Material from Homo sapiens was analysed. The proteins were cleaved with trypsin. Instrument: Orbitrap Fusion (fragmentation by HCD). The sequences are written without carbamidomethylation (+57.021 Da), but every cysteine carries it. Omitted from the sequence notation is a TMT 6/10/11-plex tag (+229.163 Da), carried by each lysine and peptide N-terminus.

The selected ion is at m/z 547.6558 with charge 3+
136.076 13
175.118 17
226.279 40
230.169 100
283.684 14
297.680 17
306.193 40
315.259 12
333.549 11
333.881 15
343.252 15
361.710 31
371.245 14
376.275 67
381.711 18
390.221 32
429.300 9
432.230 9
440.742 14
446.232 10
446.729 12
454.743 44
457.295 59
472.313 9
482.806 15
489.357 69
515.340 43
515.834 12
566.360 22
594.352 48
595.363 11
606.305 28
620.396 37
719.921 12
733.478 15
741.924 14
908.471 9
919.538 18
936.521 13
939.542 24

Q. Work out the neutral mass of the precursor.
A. It comes to 1639.946 Da, via (m/z − 1.00728) × 3.

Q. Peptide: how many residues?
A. The peptide has 10 residues.

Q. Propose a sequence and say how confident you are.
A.
1) LNHQGELMLK | 99%

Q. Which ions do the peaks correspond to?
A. 230.169 cleaved tag, 297.680 b3 2+, 315.259 a1, 343.252 b1, 361.710 b4 2+, 376.275 y1, 381.711 b5-NH3 2+, 390.221 b5 2+, 429.300 a2, 446.232 b6-NH3 2+, 454.743 b6 2+, 457.295 b2, 489.357 y2, 566.360 a3, 594.352 b3, 620.396 y3, 733.478 y4, 908.471 b6, 919.538 y6

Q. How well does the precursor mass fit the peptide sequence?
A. The computed m/z is 547.6568; the error is therefore -1.8 ppm.

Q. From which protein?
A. Microtubule-actin cross-linking factor 1, isoforms 6/7 (MACF1, O94854), residues 2300 to 2309.